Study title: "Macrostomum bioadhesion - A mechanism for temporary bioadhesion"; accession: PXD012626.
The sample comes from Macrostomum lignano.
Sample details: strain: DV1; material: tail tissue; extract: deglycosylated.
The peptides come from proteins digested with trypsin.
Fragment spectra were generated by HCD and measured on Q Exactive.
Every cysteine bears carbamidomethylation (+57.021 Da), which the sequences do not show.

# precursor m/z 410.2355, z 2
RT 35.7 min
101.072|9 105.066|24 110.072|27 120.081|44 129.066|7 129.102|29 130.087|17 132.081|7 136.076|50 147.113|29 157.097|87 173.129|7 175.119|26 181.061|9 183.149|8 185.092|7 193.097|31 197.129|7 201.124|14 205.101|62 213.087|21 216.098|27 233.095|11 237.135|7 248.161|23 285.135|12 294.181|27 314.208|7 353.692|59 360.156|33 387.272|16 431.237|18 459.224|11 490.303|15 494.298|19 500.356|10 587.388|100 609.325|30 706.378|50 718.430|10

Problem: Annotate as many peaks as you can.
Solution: 147.11: y1 | 248.16: y2 | 494.30: y4 | 609.33: y5 | 706.38: y6 | 353.69: y6++ | 129.10: y1-H2O | 130.09: y1-NH3 | 183.15: a2 | 360.16: int(PDF) | 459.22: int(PDFV) | 120.08: immonium F

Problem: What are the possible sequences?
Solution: LPDFVTK
ID confidence: firm
Other candidates: -

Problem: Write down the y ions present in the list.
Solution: y1, y2, y4, y5 and y6.

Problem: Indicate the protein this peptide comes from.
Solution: Uncharacterized protein (BOX15_Mlig003433g1, A0A267EUT6), residues 156 to 162 (shared; other genes: 1).